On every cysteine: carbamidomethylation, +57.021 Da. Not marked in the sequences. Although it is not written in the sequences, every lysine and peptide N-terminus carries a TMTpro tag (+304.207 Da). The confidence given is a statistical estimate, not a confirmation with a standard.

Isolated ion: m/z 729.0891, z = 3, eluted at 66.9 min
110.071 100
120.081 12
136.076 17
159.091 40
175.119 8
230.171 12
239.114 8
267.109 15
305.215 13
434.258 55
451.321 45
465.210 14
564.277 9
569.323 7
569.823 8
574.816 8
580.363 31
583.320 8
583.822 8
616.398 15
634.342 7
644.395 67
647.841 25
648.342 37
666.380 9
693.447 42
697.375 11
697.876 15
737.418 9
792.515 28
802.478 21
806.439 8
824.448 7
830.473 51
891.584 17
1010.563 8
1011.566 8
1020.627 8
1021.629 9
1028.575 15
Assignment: EPLWPTHEVVLEK
Confidence in the match: 0.99
Mods: only the fixed ones; Calculated mass: 2184.2440 Da; Precursor mass error: +0.7 ppm; Intensity explained: 87%; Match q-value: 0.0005; Protein match: Bromodomain adjacent to zinc finger domain protein 2A (BAZ2A, Q9UIF9); Position in protein: 1604-1616; Species: Homo sapiens; Neutral mass: 2184.245 Da
Identified fragments: y1 = 451.321, y2 = 580.363, y3 = 693.447, y4 = 792.515, y5 = 891.584, y6 = 1020.627, b1 = 434.258, b3 = 644.395, b4 = 830.473, b6 = 1028.575, b7++ = 583.320, b8++ = 647.841, b9++ = 697.375, b6-H2O = 1010.563, a3 = 616.398, a4 = 802.478, internal-TH = 239.114, internal-HE = 267.109, internal-PTHE = 465.210, internal-PTHEV = 564.277, H immonium = 110.071, W immonium = 159.091, tag ion = 305.215, b7++ 13C = 583.822, b8++ 13C = 648.342, b9++ 13C = 697.876, b6-H2O 13C = 1011.566, y6 13C = 1021.629

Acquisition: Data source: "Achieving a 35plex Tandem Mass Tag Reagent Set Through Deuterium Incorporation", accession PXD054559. Taxonomy: Homo sapiens. The sample: material: cells. Peptides were produced with trypsin as the protease. Fragmentation: HCD.